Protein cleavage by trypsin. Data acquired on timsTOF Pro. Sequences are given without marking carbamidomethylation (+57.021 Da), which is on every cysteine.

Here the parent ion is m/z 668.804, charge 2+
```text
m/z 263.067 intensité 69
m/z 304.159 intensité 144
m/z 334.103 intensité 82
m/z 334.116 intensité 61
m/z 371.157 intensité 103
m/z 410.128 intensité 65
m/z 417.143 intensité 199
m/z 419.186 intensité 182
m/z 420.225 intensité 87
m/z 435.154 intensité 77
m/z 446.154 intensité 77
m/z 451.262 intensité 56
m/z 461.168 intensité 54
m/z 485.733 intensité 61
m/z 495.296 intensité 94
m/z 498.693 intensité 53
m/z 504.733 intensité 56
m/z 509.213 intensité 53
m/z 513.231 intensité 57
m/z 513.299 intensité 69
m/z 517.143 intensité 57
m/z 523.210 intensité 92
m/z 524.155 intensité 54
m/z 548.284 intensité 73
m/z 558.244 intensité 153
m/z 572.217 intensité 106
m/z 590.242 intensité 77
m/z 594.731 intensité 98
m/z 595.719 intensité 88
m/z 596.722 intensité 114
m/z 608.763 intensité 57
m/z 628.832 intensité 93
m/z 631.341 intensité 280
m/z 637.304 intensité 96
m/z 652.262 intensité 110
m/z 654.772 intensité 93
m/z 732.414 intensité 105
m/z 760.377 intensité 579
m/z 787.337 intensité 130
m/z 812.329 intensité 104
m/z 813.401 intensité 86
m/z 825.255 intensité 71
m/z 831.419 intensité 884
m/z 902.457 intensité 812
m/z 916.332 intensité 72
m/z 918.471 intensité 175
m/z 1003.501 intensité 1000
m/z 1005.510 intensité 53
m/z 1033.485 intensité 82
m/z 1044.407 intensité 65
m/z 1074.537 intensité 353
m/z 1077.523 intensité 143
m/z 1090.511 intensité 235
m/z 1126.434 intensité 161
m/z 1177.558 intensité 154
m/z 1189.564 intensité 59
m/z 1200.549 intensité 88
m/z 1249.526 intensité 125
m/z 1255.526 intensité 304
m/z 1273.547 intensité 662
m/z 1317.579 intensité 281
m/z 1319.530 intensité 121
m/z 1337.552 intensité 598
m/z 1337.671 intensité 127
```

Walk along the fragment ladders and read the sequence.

Precursor m/z 668.804 at 2+ works out to 1335.593 Da neutral mass.

y series read C-terminus first; origin at water plus a proton (19.018):
y2 304.159: +285.141 = tentatively E + R, or V + W, order unknown
y3 419.186: +115.027 = D
y5 631.341: +212.155 = tentatively L/I + V, order unknown
y6 760.377: +129.036 = E
y7 831.419: +71.042 = A
y8 902.457: +71.038 = A
y9 1003.501: +101.044 = T
y10 1074.537: +71.036 = A
y11 1189.564: +115.027 = D
Beyond the last y ion, up to the whole peptide (MH+): 147.04 = M(+15.99)

For the b series, read from the N-terminus and start from a proton (1.007):
b2 263.067: +262.060 = tentatively D + M(+15.99), order unknown
b3 334.103: +71.036 = A
b4 435.154: +101.051 = T

Result: M(+15.99)DATAAE[212.155 Da]D[285.141 Da], incomplete where a mass is shown.

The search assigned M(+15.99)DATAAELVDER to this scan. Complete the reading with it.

212.155: LV, 212.152 by calculation
285.141: ER, 285.144 by calculation
Peptide mass: 1335.598 Da (calculated).

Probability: 0.99
Ions assigned: b2 at 263.07, y2 at 304.16, b3 at 334.10, b4-CH4SO at 371.16, b4-H2O at 417.14, y3 at 419.19, b4 at 435.15, b6-CH4SO at 513.23, y5 at 631.34, y6 at 760.38, y7-H2O at 813.40, y7 at 831.42, y8 at 902.46, y9 at 1003.50, y10 at 1074.54, y11 at 1189.56